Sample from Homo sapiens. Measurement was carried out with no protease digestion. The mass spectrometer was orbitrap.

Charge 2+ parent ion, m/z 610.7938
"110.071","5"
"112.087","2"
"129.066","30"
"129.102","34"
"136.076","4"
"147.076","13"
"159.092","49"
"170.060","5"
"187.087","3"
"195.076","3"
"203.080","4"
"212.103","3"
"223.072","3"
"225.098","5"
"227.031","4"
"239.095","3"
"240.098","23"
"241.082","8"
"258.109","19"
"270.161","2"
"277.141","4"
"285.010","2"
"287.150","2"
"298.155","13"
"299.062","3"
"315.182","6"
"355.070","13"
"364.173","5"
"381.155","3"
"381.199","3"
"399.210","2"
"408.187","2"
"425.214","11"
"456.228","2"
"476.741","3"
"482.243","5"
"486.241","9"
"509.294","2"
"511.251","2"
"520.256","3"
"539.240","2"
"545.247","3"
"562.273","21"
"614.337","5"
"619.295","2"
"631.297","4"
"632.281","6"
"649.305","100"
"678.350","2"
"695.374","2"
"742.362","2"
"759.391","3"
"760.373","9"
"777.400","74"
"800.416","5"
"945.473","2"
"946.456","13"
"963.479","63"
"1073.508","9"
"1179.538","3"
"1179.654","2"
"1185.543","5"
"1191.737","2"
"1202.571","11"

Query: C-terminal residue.
Y (tyrosine).

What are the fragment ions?
Imm-H 110.071, Imm-R-17 112.087, Imm-Y 136.076, Imm-W 159.092, SH internal 225.098, b2-18 240.098, b2-17 241.082, b2 258.109, WK internal 315.182, SHR internal 381.199, y3-17 408.187, y3 425.214, b7^2 476.741, y7^2 482.243, KSHR internal 509.294, b8-18^2 511.251, b8^2 520.256, y4-17 545.247, y4 562.273, y5-18 631.297, y5-17 632.281, y5 649.305, y6-18 759.391, y6-17 760.373, y6 777.400, y7-18 945.473, y7-17 946.456, y7 963.479

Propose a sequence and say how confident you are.
EQWKSHRSY [firm]

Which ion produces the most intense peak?
m/z 649.305, ion y5, the last 5 residues (SHRSY), charge 1+.